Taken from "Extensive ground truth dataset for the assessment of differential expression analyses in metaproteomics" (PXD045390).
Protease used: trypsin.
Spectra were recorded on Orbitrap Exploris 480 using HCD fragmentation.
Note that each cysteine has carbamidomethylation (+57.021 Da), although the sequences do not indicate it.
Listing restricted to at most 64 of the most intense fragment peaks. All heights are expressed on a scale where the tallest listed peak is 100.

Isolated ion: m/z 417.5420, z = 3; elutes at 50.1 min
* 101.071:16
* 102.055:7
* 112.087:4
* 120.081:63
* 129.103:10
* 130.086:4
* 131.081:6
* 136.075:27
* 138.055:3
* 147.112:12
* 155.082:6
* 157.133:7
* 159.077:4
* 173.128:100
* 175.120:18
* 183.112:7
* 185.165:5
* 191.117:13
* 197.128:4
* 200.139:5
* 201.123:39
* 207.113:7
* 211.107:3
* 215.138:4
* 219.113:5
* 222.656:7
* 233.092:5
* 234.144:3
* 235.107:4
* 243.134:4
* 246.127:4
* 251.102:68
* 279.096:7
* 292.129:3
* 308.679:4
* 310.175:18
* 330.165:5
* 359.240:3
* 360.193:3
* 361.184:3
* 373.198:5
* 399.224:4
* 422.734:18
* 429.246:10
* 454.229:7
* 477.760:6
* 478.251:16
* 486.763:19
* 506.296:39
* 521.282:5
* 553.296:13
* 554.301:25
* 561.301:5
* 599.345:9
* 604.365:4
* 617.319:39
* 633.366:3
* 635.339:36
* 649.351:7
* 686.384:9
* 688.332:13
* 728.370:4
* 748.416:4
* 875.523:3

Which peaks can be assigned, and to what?
175.120 = y1; 222.656 = y3(2+); 308.679 = y5(2+); 373.198 = y6(2+); 422.734 = y7(2+); 486.763 = y8(2+); 279.096 = b2; 728.370 = y6-17; 477.760 = y8-18(2+); 478.251 = y8-17(2+); 251.102 = a2; 101.071 = Q immonium; 102.055 = E immonium; 112.087 = R-17 immonium; 136.075 = Y immonium

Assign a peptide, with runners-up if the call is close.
{"DYQVEGDLRR": 0.99}
Probably co-isolated: SLEPVYK, 2+, precursor 418.23. Ions: 147.112 = y1; 201.123 = b2; 310.175 = y2; 330.165 = b3; 506.296 = y4; 635.339 = y5; 748.416 = y6